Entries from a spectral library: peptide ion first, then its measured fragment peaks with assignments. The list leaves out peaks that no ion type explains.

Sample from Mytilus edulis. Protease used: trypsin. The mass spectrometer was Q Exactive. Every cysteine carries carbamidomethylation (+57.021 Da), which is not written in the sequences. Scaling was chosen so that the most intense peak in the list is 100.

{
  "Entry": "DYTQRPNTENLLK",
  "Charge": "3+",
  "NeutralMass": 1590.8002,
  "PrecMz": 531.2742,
  "masses": [129.102, 130.086, 136.075, 147.112, 244.165, 251.102, 260.195, 279.096, 386.212, 606.836, 657.359, 928.503],
  "heights": [29, 25, 63, 31, 5, 100, 11, 11, 5, 11, 38, 4],
  "assignment": ["y1-18", "y1-17", "imm. Y", "y1", "y4^2", "a2", "y2", "b2", "int(TQR)", "y10^2", "y11^2", "y8"]
}
How sure: confident

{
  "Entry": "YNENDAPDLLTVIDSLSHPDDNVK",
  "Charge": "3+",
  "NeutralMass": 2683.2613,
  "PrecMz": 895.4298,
  "masses": [201.122, 213.086, 226.081, 227.174, 230.076, 244.091, 246.180, 250.117, 261.085, 278.112, 326.169, 360.224, 390.128, 407.153, 439.253, 442.152, 475.248, 540.300, 541.222, 590.276, 619.196, 636.220, 639.367, 670.307, 687.328, 690.232, 770.382, 806.383, 824.383, 826.925, 911.412, 989.506, 1024.503, 1025.029, 1111.532, 1209.536, 1226.555, 1321.626, 1339.643, 1438.715, 1522.716, 1539.749, 1652.844],
  "heights": [7, 40, 16, 5, 13, 16, 4, 12, 17, 32, 63, 9, 4, 11, 19, 6, 11, 13, 5, 4, 15, 4, 5, 6, 100, 5, 5, 5, 29, 6, 36, 26, 6, 4, 36, 6, 43, 5, 62, 31, 6, 52, 15],
  "assignment": ["int(TV)", "int(PD)", "int(NE-18)", "int(LL)", "int(ND)", "int(NE)", "y2", "a2", "b2-17", "b2", "int(PDL)", "y3", "b3-17", "b3", "int(PDLL)", "int(PDDN)", "y4", "int(PDLLT)", "int(PDDNV)", "y5", "b5-17", "b5", "int(PDLLTV)", "y6-17", "y6", "b6-17", "y14^2", "y7-18", "y7", "y15^2", "y8", "y18^2", "y9", "y19^2", "y10", "y11-17", "y11", "y12-18", "y12", "y13", "y14-17", "y14", "y15"]
}
How sure: confident